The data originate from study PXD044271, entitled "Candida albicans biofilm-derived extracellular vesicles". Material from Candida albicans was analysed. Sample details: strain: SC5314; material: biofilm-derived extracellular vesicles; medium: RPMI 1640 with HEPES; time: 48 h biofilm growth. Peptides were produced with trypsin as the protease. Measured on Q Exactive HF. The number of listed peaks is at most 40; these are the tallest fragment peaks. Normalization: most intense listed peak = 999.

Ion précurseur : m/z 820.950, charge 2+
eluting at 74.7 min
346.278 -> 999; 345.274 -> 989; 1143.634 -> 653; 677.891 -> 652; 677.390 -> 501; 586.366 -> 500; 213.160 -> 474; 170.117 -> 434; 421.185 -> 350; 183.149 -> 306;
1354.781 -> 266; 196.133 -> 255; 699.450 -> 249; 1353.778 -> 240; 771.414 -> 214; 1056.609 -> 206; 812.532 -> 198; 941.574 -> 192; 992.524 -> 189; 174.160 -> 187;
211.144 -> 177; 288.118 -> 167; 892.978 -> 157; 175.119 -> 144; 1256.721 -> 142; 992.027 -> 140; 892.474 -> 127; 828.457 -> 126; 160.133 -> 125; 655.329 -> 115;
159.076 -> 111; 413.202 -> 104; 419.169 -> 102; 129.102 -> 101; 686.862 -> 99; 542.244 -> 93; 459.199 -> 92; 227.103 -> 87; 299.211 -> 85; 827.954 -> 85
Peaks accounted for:
- 175.119: y1 +R
- 586.366: y5
- 699.450: y6 +I
- 812.532: y7 +L
- 941.574: y8 +E
- 1056.609: y9 +D
- 1143.634: y10 +S
- 1256.721: y11 +I
- 1353.778: y12 +P
- 677.390: y12++
- 159.076: b2 +TG
- 288.118: b3 +E
- 413.202: internal PISD
- 542.244: internal PISDE
- 655.329: internal PISDEL
- 677.891: y12++ 13C
- 1354.781: y12 13C
Likeliest peptide: TGEPISDELIGQLIR
Assignment confidence: 0.99
Modifications: none
Elemental formula: C71H121N19O25
Bonds covered: 10 of 14
Protein: Metalloendopeptidase (PRD1, Q5A2A7)
Measured neutral mass: 1639.885 Da
Residues the ladder does not order: T1-G2, G11-I14